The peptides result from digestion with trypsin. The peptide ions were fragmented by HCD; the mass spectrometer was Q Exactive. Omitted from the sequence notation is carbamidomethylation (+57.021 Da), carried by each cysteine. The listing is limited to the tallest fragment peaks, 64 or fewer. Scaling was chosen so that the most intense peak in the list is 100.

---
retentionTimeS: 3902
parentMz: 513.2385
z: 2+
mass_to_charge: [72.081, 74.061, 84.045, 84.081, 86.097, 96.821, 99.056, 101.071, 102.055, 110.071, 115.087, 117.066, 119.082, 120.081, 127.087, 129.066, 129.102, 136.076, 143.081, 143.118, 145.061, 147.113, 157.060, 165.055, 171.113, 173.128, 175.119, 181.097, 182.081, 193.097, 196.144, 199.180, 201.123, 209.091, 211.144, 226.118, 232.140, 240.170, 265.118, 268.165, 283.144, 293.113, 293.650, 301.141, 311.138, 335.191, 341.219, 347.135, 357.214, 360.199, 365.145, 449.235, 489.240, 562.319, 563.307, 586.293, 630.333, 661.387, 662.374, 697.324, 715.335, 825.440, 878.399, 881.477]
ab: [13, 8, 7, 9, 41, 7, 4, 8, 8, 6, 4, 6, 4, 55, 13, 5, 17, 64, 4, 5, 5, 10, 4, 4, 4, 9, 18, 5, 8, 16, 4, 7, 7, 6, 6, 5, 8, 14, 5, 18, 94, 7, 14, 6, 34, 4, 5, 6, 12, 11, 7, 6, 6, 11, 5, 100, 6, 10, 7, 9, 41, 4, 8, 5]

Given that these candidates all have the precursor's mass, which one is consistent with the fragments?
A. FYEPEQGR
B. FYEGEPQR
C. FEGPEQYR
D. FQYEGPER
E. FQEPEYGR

(A)
A count of matched b and y ions gives 9 for A, 6 for B, 2 for C, 2 for D and 3 for E.

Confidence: secure, 99%
Fragment annotation: y5 at 586.293; a2 at 283.144; imm Y at 136.076; imm F at 120.081; y6 at 715.335; b2 at 311.138; y1 at 175.119; y5(2+) at 293.650; y3 at 360.199; y6-H2O at 697.324; imm Q at 101.071; y2 at 232.140; y7 at 878.399; imm E at 102.055; int. YE at 293.113; imm E-H2O at 84.045; y4 at 489.240; int. YE-CO at 265.118